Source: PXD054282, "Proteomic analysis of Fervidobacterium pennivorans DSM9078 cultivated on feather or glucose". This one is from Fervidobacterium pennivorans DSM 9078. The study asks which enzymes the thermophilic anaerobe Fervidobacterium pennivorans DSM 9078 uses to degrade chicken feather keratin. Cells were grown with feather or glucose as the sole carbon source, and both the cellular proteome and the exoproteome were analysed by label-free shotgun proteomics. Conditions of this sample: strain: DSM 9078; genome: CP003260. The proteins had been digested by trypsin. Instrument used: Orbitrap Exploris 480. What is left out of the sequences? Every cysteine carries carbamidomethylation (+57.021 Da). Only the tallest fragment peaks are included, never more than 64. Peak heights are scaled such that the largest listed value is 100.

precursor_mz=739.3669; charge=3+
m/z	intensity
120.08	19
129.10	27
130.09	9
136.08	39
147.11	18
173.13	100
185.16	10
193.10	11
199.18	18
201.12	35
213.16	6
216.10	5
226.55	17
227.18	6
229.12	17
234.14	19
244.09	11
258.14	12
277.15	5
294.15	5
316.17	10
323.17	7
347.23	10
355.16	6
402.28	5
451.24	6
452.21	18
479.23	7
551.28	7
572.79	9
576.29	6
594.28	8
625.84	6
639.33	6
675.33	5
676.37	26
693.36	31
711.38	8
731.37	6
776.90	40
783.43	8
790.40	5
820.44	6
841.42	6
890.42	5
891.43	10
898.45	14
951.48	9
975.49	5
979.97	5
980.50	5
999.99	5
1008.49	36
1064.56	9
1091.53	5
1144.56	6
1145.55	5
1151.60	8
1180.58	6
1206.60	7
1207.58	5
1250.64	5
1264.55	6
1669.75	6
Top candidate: SLGYNEPPRTYGEIYELSK
Est. probability: 99%
PTMs: none
Source protein: Carbohydrate ABC transporter substrate-binding protein, CUT1 family (Ferpe_1778, H9UE88)
Protein's organism: Fervidobacterium pennivorans
Measured neutral mass: 2215.079 Da
Residues the ladder does not order: S1-L2, P7-T10, Y11-I14, Y15-E16
Peak identities: y1-H2O+ at 129.10; y1-NH3+ at 130.09; Imm-Y at 136.08; y1+ at 147.11; a2+ at 173.13; b2+ at 201.12; internal NE-CO at 216.10; y2+ at 234.14; internal NE at 244.09; b3+ at 258.14; internal IY at 277.15; y3+ at 347.23; y9++ at 551.28; y5+ at 639.33; y13++ at 776.90; y14++ at 841.42; y15++ at 898.45; y16++ at 979.97; y17-NH3++ at 999.99; y17++ at 1008.49